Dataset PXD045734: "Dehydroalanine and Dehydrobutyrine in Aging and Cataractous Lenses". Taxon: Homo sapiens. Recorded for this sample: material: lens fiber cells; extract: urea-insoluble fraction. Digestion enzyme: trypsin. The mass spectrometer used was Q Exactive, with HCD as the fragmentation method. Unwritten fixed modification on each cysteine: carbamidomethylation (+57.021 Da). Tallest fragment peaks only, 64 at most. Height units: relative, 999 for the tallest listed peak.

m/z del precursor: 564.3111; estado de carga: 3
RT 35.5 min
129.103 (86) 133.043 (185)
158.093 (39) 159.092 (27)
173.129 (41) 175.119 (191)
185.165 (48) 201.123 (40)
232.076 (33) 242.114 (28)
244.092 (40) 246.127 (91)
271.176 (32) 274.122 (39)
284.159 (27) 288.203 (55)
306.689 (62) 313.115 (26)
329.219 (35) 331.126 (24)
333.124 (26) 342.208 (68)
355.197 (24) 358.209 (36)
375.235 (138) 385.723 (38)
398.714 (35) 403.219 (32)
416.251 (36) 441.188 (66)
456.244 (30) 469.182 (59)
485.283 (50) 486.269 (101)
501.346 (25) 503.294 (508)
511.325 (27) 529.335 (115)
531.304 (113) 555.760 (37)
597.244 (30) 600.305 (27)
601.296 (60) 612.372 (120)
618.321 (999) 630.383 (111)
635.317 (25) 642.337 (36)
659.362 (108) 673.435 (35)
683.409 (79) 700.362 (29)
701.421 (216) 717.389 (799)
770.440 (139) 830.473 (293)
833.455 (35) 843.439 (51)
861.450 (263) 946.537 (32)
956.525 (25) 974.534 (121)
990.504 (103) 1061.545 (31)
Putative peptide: KVTSLTACLVDQSLR 99%
Formula: C71H127N21O24S; Calculated monoisotopic mass: 1689.9084 Da; Share of listed intensity explained: 85%; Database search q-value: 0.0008; Source protein: Thy-1 membrane glycoprotein (THY1, P04216); Taxon: Homo sapiens; Order not fixed by the main ion series: K1-T3
Peak identities: immonium C(cam) = 133.043, y1-NH3 = 158.093, internal VT-CO = 173.129, y1 = 175.119, internal VT = 201.123, internal AC = 232.076, internal DQ = 244.092, internal CL-CO = 246.127, y2-NH3 = 271.176, internal CL = 274.122, y2 = 288.203, b6-H2O++ = 306.689, internal DQS-H2O = 313.115, b3 = 329.219, internal DQS = 331.126, internal TAC = 333.124, b7-H2O++ = 342.208, y3-NH3 = 358.209, y3 = 375.235, internal TSLT = 403.219, b4 = 416.251, internal LVDQ = 456.244, y4-H2O = 485.283, y4-NH3 = 486.269, y4 = 503.294, b5-H2O = 511.325, b5 = 529.335, y5-H2O = 600.305, y5-NH3 = 601.296, b6-H2O = 612.372, y5 = 618.321, b6 = 630.383, b7-H2O = 683.409, y6-NH3 = 700.362, b7 = 701.421, y6 = 717.389, y7 = 830.473, a8 = 833.455, b8-H2O = 843.439, b8 = 861.450, a9 = 946.537, b9-H2O = 956.525, b9 = 974.534, y8 = 990.504, y9 = 1061.545